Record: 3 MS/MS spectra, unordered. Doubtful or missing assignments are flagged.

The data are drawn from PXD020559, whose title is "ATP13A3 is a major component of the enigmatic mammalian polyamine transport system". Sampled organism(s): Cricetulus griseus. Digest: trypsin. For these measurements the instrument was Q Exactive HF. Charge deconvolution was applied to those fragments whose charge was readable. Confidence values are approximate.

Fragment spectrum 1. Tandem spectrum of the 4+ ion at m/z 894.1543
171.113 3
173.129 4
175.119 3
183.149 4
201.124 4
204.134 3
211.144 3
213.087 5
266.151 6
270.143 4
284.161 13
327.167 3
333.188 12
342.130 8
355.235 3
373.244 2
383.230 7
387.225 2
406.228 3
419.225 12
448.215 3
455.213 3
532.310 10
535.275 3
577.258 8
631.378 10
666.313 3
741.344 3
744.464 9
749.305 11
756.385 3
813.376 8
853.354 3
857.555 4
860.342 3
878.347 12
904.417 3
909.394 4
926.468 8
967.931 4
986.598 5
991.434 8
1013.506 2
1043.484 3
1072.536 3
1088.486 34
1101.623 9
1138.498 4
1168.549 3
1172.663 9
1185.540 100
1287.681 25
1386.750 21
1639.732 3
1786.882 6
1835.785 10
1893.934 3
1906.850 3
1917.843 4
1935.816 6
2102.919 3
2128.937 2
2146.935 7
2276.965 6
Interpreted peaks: 175.119 [y1 +R], 333.188 [y3 +AS], 448.215 [y4 +D], 577.258 [y5 +E], 749.305 [y7 +GD], 878.347 [y8 +E], 991.434 [y9 +L], 1088.486 [y10 +P], 1185.540 [y11 +P], 1639.732 [y15], 171.113 [b2 +LG], 1835.785 [b18], 2146.935 [b21 +VPD], 860.342 [y8-H2O], 2128.937 [b21-H2O], 173.129 [int. VT-CO], 183.149 [int. IP-CO], 201.124 [int. VT], 211.144 [int. IP], 213.087 [int. PD], 327.167 [int. PSAA], 342.130 [int. PDE], 455.213 [int. PDEI]
Top candidate: LGLGIDEDEVTAEEPSAAVPDEIPPLEGDEDASR plus a calcium ion in place of two protons (+37.947 Da), site not determined
Match confidence: 40%
Competing matches: n/a

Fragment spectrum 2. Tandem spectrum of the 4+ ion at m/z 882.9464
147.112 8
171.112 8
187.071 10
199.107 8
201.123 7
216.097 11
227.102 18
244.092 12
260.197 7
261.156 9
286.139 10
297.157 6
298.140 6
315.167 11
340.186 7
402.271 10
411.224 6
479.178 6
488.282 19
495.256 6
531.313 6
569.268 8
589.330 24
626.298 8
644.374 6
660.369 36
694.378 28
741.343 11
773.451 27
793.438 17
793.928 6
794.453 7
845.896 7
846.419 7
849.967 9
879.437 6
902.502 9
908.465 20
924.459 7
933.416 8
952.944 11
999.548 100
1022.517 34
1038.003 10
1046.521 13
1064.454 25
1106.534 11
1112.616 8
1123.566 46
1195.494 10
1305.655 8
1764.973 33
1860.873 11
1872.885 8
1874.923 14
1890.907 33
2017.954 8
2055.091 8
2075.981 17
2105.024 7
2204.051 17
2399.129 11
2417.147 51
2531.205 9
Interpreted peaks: 147.112 [y1 +K], 261.156 [y3 +GG], 488.282 [y6 +GGL], 589.330 [y7 +T], 660.369 [y8 +A], 773.451 [y9 +I], 902.502 [y10 +E], 999.548 [y11 +P], 1112.616 [y12 +L], 1890.907 [y20], 2105.024 [y22 +TL], 187.071 [b2 +GE], 244.092 [b3 +G], 2417.147 [b25], 1872.885 [y20-H2O], 495.256 [b6-H2O], 2399.129 [b25-H2O], 216.097 [a3], 171.112 [int. GI], 199.107 [int. PT], 201.123 [int. VT], 227.102 [int. PE], 286.139 [int. EGV], 315.167 [int. GISG], 340.186 [int. LPE], 411.224 [int. PEIA]
Top candidate: GEGVGIDVTLPTGEVTLPGISGDVDLPEIATGGLGGK plus a calcium ion in place of two protons (+37.947 Da), site not determined
Match confidence: 40%
Competing matches: n/a

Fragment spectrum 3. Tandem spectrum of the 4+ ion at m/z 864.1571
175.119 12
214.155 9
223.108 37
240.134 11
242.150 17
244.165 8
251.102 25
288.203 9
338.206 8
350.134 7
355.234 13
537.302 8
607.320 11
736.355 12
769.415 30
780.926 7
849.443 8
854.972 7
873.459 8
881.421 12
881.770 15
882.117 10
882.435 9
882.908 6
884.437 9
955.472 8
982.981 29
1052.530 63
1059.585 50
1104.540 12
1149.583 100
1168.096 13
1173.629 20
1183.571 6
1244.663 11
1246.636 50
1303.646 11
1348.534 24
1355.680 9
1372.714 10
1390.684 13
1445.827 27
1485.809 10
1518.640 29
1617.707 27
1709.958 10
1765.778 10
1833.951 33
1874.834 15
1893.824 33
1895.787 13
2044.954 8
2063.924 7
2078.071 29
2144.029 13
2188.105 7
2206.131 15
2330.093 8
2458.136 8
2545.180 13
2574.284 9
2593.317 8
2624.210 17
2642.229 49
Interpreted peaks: 175.119 [y1 +R], 288.203 [y2 +L], 769.415 [y6], 884.437 [y7 +D], 955.472 [y8 +A], 1052.530 [y9 +P], 1149.583 [y10 +P], 1246.636 [y11 +P], 1303.646 [y12 +G], 1390.684 [y13 +S], 1874.834 [y17], 2044.954 [y19 +AV], 2144.029 [y20 +V], 2330.093 [y22 +AD], 2458.136 [y23 +Q], 2545.180 [y24 +S], 2642.229 [y25 +P], 881.421 [y25^3+], 251.102 [b2 +SY], 1893.824 [b17], 2063.924 [b19 +AV], 2624.210 [y25-H2O], 223.108 [a2], 350.134 [int. EGY]
Top candidate: SYIEGYVPSQADVAVFEAVSGPPPADLC[+57.0215]HALR + a calcium ion in place of two protons (+37.947 Da) (site open)
Match confidence: 90%
Competing matches: n/a
Protein match: Elongation factor 1-beta (Eef1b2, A0A3L7IBK4)